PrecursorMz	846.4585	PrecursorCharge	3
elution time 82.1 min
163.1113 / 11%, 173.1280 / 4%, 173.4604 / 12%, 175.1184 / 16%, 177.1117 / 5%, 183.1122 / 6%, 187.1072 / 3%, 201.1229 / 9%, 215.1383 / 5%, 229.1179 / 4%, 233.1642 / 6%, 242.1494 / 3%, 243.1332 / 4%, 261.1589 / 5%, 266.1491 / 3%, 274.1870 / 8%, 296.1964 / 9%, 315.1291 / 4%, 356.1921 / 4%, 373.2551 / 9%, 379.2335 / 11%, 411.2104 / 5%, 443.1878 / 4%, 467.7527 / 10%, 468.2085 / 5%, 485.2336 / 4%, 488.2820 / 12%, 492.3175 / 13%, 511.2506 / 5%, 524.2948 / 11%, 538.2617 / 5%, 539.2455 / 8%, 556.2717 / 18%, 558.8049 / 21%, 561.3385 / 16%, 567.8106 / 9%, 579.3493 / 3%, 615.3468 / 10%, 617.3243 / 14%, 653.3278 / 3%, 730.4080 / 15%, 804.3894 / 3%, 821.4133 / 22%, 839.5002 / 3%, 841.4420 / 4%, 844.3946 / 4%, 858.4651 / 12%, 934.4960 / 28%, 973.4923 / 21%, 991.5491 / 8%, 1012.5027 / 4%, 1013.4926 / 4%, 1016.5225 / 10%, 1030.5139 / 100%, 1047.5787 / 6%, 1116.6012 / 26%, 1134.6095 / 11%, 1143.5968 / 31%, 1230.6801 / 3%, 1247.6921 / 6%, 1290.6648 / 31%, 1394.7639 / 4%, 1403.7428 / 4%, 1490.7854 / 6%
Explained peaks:
- 175.1184: y1 +R
- 274.1870: y2 +V
- 373.2551: y3 +V
- 488.2820: y4 +D
- 617.3243: y5 +E
- 730.4080: y6 +L
- 858.4651: y7 +Q
- 1403.7428: y12
- 1490.7854: y13 +S
- 991.5491: y18++
- 242.1494: b3 +LGA
- 356.1921: b4 +N
- 485.2336: b5 +E
- 556.2717: b6 +A
- 653.3278: b7 +P
- 821.4133: b9 +PA
- 934.4960: b10 +I
- 1047.5787: b11 +I
- 1134.6095: b12 +S
- 841.4420: y7-NH3
- 468.2085: b5-NH3
- 538.2617: b6-H2O
- 539.2455: b6-NH3
- 804.3894: b9-NH3
- 1116.6012: b12-H2O
- 266.1491: int(APP)
- 315.1291: int(ANE)
- 379.2335: int(PPAI)
- 492.3175: int(PPAII)
- 579.3493: int(PPAIIS)
Putative IDs:
1. LGANEAPPAIISVFLGEQLEDVVR (99%)
Modifications: none | Chemical formula: C114H185N29O36 | Theoretical neutral mass: 2536.3537 Da | Matched intensity: 42% | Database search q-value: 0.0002 | Observed mass: 2536.354 Da

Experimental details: Enzymatic digestion was performed using trypsin. Acquisition: HCD on Orbitrap Fusion.